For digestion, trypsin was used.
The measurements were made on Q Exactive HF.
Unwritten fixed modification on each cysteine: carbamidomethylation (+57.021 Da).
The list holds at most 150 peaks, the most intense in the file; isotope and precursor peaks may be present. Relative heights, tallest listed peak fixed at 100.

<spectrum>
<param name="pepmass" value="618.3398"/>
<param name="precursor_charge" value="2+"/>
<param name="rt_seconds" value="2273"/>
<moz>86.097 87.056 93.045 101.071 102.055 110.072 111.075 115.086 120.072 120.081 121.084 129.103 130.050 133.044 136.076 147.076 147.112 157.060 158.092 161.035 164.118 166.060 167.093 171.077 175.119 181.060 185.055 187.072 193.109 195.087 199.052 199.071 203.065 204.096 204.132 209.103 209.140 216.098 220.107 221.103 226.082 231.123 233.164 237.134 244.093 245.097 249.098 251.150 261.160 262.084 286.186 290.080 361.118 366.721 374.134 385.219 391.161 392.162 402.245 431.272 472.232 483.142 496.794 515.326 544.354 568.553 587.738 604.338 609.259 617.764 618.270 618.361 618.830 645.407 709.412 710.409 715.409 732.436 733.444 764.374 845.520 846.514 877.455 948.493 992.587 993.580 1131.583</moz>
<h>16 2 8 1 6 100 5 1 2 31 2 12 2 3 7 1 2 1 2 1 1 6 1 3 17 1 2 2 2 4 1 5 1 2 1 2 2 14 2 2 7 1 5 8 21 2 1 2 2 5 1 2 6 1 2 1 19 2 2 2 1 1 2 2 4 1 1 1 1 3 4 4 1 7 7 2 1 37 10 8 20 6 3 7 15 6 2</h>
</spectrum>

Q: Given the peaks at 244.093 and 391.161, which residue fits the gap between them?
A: Difference 147.068, in line with phenylalanine (F) (residue mass 147.068).

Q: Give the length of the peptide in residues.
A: The peptide has 10 residues.

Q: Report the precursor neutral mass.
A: Taking the proton mass 1.00728 off the m/z and then multiplying by 2 gives 1234.665 Da.

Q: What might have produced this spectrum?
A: NEFISTIQKR
Confidence: 0.99
Not ruled out: none close

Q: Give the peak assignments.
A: 86.097 (Imm-L/I) | 87.056 (a1) | 101.071 (Imm-Q) | 102.055 (Imm-E) | 120.081 (Imm-F) | 121.084 (Imm-F 13C) | 158.092 (y1-NH3) | 175.119 (y1) | 216.098 (a2) | 226.082 (b2-H2O) | 233.164 (int FI-CO) | 244.093 (b2) | 245.097 (b2 13C) | 261.160 (int FI) | 286.186 (y2-NH3) | 366.721 (y6^2) | 374.134 (b3-NH3) | 391.161 (b3) | 392.162 (b3 13C) | 431.272 (y3) | 496.794 (y8^2) | 544.354 (y4) | 645.407 (y5) | 715.409 (y6-NH3) | 732.436 (y6) | 733.444 (y6 13C) | 845.520 (y7) | 992.587 (y8)

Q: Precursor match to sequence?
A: -1.6 ppm, based on a calculated m/z of 618.3408.

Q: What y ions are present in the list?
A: y1, y3, y4, y5, y6, y7 and y8.

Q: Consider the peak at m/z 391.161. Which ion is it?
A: m/z 391.161 is due to b3, that is, the first 3 residues (NEF), charge 1+.